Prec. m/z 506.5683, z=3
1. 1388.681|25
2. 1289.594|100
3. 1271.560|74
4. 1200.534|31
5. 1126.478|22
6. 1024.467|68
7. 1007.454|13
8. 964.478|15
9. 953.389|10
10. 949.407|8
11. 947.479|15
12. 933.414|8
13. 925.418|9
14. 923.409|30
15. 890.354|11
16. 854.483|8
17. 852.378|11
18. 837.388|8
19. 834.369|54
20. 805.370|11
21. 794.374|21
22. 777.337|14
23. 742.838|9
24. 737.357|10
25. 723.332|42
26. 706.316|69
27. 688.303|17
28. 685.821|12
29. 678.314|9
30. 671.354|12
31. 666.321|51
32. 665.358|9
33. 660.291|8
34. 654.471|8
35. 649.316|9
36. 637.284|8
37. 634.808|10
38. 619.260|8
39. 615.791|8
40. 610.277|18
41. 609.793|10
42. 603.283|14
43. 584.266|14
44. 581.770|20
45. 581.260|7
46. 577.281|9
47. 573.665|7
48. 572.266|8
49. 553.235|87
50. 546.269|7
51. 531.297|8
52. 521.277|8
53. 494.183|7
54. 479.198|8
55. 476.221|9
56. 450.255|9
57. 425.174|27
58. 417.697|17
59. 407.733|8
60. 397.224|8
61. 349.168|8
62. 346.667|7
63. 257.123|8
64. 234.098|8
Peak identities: 1289.594: y(11); 553.235: y(4); 1271.560: y(11)-H2O; 706.316: b(7)-H2O; 1024.467: y(8); 834.369: b(8)-H2O; 666.321: y(5); 1200.534: y(10)-H2O; 923.409: y(7); 425.174: y(3); 1388.681: y(12); 794.374: y(6); 417.697: b(8)-H2O++; 777.337: y(6)-NH3; 1007.454: y(8)-NH3; 685.821: y(12)-H2O++; 852.378: b(8); 577.281: b(6)-H2O; 476.221: b(5)-H2O; 572.266: y(9)-H2O++; 581.260: y(9)++
Possible sequences:
#1 EVAGHTEQLQM(+31.99)SR: probable, 90%
Chemical formula: C60H100N20O24S; Theoretical neutral mass: 1516.6940 Da; Mass error: -7.2 ppm; Species: Homo sapiens; Precursor neutral mass: 1516.683 Da; Residues the ladder does not order: A3-G4, M11-R13

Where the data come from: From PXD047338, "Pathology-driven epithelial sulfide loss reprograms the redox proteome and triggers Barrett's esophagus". Source species: Homo sapiens. Sample conditions: material: esophageal biopsy. Digestion: trypsin. Data acquired on timsTOF Pro 2.